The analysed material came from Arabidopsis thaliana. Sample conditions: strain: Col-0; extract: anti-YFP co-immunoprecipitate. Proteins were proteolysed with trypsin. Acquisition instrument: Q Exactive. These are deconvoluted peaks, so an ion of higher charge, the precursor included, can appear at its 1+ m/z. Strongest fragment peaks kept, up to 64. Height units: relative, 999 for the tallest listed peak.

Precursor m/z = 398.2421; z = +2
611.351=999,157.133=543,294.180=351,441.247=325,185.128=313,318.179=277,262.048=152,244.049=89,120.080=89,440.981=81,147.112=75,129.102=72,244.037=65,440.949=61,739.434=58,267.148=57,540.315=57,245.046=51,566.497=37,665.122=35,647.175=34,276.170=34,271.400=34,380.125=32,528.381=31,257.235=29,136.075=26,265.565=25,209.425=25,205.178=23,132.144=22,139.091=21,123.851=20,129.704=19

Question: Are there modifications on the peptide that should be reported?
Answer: No, there is none to report.

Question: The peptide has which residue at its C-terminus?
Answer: K (lysine).

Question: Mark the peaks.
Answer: y1 +K (147.112); y2 +F (294.180); y3 +F (441.247); y4 +V (540.315); y5 +A (611.351); b2 +AL (185.128); y1-H2O (129.102); y2-H2O (276.170); a2 (157.133); int(AVF) (318.179); immonium F (120.080)

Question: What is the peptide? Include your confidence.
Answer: ALAVFFK
Confidence: 0.99

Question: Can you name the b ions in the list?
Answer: b2.

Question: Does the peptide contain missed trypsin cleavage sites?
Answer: Missed cleavages: none.

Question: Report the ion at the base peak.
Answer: It is y5 at m/z 611.351: the last 5 residues (AVFFK), charge 1+.